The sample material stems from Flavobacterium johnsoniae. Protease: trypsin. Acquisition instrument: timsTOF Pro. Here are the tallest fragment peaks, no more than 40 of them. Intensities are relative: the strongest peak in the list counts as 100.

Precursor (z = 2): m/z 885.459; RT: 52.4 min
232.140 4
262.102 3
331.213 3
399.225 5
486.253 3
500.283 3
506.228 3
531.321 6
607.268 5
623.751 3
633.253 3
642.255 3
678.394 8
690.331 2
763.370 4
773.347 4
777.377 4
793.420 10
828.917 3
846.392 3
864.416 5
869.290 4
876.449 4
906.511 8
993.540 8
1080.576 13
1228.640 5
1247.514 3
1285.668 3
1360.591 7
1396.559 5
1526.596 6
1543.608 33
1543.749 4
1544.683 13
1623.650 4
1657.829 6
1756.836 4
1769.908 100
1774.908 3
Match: LLGDSGFSSIDFSLVGR (prob. 0.99)
Theoretical neutral mass: 1768.8996 Da | Matched intensity: 61% | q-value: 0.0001 | Protein match: SusC/RagA family TonB-linked outer membrane protein (BKM63_11320, A0A1J7CKU4) | Order taken from the database: G3-D4, G6-F7, S13-L14, G16-R17
Peaks accounted for: {"prec": 1769.908, "y10": 1080.576, "y7": 793.420, "y6": 678.394, "y9": 993.540, "y8": 906.511, "y5": 531.321, "b9": 864.416, "b4": 399.225, "y15-H2O++": 763.370, "prec-H2O++": 876.449, "b8": 777.377, "y15": 1543.749, "y2": 232.140, "b5": 486.253, "y3": 331.213, "y16++": 828.917, "b9-H2O": 846.392}